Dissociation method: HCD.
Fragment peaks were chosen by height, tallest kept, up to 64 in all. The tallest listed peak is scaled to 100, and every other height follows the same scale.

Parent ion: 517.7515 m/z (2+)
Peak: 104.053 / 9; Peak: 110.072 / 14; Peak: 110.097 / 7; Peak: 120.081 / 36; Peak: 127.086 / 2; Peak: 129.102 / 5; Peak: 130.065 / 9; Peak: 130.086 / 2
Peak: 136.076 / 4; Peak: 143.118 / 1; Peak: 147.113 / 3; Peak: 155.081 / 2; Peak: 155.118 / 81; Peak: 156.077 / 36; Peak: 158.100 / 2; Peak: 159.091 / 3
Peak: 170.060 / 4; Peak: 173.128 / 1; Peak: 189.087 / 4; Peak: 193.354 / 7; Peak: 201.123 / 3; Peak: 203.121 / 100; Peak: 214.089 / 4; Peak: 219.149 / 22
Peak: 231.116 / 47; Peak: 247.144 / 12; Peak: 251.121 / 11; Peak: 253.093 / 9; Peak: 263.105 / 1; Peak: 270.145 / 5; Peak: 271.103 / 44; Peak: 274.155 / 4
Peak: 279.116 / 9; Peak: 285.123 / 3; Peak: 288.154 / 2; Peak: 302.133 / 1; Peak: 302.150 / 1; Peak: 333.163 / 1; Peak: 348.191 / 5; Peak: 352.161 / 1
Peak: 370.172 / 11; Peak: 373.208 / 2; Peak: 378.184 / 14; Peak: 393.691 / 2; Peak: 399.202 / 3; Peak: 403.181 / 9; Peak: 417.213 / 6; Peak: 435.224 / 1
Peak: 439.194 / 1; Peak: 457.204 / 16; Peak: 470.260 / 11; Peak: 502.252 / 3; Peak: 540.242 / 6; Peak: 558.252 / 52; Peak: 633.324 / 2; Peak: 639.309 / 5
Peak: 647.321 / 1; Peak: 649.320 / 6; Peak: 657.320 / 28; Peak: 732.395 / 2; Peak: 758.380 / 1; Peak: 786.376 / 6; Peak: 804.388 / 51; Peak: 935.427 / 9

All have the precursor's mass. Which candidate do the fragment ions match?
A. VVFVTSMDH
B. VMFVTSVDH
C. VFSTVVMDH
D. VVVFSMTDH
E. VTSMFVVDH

Answer: B
For the b and y ions, the match counts are 3 for A, 10 for B, 5 for C, 3 for D and 6 for E.

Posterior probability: 0.99
Assignments: 104.053 (immonium M); 110.072 (immonium H); 120.081 (immonium F); 156.077 (y_1); 173.128 (internal-VT-CO); 189.087 (internal-TS); 201.123 (internal-VT); 203.121 (a_2); 219.149 (internal-FV-CO); 231.116 (b_2); 247.144 (internal-FV); 251.121 (internal-MF-CO); 253.093 (y_2-H2O); 270.145 (internal-VTS-H2O); 271.103 (y_2); 279.116 (internal-MF); 288.154 (internal-VTS); 302.133 (internal-SVD); 348.191 (internal-FVT); 352.161 (y_3-H2O); 370.172 (y_3); 378.184 (b_3); 393.691 (y_7-H2O^2+); 403.181 (internal-TSVD); 435.224 (internal-FVTS); 439.194 (y_4-H2O); 457.204 (y_4); 540.242 (y_5-H2O); 558.252 (y_5); 639.309 (y_6-H2O); 647.321 (b_6-H2O); 657.320 (y_6); 786.376 (y_7-H2O); 804.388 (y_7); 935.427 (y_8)